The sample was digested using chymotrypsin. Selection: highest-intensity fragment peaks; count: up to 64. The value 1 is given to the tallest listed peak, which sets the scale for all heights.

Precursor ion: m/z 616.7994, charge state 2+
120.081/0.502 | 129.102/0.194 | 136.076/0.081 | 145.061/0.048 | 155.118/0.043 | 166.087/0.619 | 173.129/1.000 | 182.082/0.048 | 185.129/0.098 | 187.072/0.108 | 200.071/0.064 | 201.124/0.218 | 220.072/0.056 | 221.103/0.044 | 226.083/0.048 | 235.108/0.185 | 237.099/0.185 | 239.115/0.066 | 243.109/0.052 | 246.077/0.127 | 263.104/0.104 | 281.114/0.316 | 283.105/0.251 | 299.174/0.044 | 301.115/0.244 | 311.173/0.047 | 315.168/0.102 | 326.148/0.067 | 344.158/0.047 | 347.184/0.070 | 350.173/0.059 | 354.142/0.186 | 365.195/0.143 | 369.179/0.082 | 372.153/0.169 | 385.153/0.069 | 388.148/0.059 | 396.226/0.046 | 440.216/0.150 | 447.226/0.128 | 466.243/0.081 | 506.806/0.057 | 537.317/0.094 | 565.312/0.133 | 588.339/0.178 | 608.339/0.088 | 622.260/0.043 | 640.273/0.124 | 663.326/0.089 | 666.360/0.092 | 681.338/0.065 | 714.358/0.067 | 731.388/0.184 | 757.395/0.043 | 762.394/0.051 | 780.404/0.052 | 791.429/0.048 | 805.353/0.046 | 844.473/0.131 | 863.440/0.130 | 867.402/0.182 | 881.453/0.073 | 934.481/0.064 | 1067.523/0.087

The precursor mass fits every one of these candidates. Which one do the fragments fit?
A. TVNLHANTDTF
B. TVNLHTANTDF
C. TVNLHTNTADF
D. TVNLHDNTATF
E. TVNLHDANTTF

Option: C; peptide: TVNLHTNTADF.

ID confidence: 99%
Peak labels: y1 166.087 | y2 281.114 | y7 805.353 | b2 201.124 | b3 315.168 | b5 565.312 | b6 666.360 | b7 780.404 | b8 881.453 | b10 1067.523 | y2-H2O 263.104 | b7-H2O 762.394 | b8-H2O 863.440 | b9-H2O 934.481 | a2 173.129 | a5 537.317 | internal AD 187.072 | internal HT-H2O 221.103 | internal HT 239.115 | internal NLH 365.195 | internal NLHT 466.243 | imm. F 120.081